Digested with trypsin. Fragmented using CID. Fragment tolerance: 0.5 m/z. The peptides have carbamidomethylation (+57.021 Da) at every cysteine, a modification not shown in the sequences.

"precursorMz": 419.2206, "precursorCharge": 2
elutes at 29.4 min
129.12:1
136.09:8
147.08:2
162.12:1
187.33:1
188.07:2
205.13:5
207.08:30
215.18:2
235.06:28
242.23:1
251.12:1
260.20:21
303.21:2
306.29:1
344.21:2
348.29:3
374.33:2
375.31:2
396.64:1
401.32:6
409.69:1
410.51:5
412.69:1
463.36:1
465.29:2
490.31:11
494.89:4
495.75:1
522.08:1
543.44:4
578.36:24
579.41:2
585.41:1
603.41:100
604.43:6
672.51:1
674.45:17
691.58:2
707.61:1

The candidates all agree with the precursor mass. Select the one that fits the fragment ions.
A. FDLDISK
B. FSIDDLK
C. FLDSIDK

B - FSIDDLK. The number of matched b and y ions is 3 for A, 10 for B and 4 for C.

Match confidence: high, 99%
Fragment matches: y5 at 603.41, a2 at 207.08, b2 at 235.06, b5 at 578.36, y2 at 260.20, y4 at 490.31, y5 iso1 at 604.43, precursor-H2O++ at 410.51, b3 at 348.29, y1 at 147.08, y3 at 375.31, b5 iso1 at 579.41